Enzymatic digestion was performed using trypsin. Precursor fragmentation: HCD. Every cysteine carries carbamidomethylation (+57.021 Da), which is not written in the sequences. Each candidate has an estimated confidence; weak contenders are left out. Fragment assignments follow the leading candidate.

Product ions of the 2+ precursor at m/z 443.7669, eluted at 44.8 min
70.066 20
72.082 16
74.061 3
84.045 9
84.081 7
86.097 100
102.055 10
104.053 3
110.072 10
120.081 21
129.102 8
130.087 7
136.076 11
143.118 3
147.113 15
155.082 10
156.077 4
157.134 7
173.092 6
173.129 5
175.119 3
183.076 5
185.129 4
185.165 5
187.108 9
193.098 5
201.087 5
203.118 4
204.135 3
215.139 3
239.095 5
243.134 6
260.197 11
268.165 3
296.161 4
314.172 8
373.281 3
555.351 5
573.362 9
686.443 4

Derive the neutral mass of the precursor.
It comes to 885.519 Da, via (m/z − 1.00728) × 2.

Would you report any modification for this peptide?
Nope.

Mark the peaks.
y1 +K: 147.113
y2 +L: 260.197
y3 +L: 373.281
y5 +EA: 573.362
y6 +L: 686.443
b2 +EA: 201.087
b3 +L: 314.172
y1-H2O: 129.102
y1-NH3: 130.087
y5-H2O: 555.351
b2-H2O: 183.076
b3-H2O: 296.161
a1: 102.055
a2: 173.092
internal AL-CO: 157.134
internal AL: 185.129
internal LE-CO: 215.139
internal LE: 243.134
imm E-H2O: 84.045
imm K-NH3: 84.081
imm L/I: 86.097

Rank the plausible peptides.
EALEALLK
How sure: confident, 99%